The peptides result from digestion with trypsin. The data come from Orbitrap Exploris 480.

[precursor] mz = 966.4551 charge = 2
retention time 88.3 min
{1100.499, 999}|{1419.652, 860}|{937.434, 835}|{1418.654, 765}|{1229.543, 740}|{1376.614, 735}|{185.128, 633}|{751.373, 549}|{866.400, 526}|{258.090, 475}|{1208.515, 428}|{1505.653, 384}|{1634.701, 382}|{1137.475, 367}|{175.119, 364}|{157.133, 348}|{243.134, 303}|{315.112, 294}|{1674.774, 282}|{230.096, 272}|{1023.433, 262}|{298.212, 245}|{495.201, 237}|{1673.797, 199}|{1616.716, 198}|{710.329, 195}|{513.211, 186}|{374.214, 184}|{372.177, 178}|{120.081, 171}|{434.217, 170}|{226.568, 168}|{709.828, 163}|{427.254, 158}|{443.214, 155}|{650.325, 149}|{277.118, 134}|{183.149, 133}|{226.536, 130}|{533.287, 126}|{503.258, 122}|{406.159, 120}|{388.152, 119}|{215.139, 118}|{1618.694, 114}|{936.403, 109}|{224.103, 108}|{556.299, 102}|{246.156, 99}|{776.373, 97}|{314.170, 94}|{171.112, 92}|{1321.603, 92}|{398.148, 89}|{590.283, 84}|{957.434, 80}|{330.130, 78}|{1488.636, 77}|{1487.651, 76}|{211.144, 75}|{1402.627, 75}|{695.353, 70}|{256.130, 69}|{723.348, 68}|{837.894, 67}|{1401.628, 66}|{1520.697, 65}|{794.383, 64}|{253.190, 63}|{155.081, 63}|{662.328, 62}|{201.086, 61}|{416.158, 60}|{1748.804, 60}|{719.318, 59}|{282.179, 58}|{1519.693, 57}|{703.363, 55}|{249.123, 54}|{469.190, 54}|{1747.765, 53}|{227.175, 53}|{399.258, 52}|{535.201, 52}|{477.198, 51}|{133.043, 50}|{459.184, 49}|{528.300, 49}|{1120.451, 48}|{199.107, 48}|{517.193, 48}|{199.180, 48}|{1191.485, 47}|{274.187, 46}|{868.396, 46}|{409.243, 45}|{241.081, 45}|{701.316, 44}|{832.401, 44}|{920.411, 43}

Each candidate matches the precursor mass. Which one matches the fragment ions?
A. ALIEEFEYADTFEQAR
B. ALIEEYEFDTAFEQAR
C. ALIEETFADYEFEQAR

A (ALIEEFEYADTFEQAR). The b and y ions that match come to 20 for A, 14 for B and 13 for C.

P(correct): 0.99
Peak identities: 175.119 y_1, 246.156 y_2, 374.214 y_3, 503.258 y_4, 650.325 y_5, 751.373 y_6, 866.400 y_7, 937.434 y_8, 1100.499 y_9, 1229.543 y_10, 1376.614 y_11, 1505.653 y_12, 1634.701 y_13, 1747.765 y_14, 185.128 b_2, 298.212 b_3, 427.254 b_4, 556.299 b_5, 703.363 b_6, 832.401 b_7, 920.411 y_8-NH3, 1487.651 y_12-H2O, 1488.636 y_12-NH3, 409.243 b_4-H2O, 157.133 a_2, 399.258 a_4, 528.300 a_5, 199.180 LI-CO internal, 215.139 IE-CO internal, 227.175 LI internal, 243.134 IE internal, 249.123 TF internal, 277.118 EF internal, 372.177 IEE internal, 388.152 EEF-H2O internal, 406.159 EEF internal, 535.201 EEFE internal, 120.081 imm(F)